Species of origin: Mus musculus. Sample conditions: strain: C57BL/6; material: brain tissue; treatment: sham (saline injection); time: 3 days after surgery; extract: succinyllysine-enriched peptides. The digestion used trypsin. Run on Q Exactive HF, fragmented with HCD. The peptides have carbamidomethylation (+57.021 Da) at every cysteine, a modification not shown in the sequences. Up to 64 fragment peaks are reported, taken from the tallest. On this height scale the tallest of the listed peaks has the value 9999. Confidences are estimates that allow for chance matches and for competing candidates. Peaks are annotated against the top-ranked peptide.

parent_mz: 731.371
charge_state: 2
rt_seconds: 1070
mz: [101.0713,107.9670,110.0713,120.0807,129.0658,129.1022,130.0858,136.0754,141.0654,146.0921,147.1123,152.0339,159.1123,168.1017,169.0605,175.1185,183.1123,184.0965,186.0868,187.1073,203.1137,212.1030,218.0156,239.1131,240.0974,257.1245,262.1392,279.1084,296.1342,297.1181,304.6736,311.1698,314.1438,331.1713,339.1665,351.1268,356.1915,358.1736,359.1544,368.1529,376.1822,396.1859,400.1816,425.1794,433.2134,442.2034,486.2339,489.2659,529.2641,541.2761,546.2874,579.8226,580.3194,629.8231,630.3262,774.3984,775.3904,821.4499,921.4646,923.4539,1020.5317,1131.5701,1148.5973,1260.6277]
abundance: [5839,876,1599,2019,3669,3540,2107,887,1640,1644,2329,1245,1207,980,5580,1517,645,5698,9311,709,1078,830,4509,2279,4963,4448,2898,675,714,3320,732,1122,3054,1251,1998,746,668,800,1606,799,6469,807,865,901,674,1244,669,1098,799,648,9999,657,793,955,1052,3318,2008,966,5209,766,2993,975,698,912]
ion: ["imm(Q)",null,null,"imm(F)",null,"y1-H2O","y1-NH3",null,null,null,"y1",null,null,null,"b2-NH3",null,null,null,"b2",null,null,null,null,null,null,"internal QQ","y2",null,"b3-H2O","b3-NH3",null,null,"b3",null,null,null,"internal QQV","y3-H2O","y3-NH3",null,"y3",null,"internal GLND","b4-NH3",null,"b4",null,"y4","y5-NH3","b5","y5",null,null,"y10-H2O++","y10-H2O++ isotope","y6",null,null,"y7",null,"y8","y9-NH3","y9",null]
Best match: GQQQVFK[+100.0160]GLNDK - almost certain, 99%
Calculated monoisotopic mass: 1460.7260 Da
Explained intensity: 62%
Protein match: Trifunctional enzyme subunit alpha, mitochondrial (Hadha, Q8BMS1)
Species: Mus musculus
Measured neutral mass: 1460.727 Da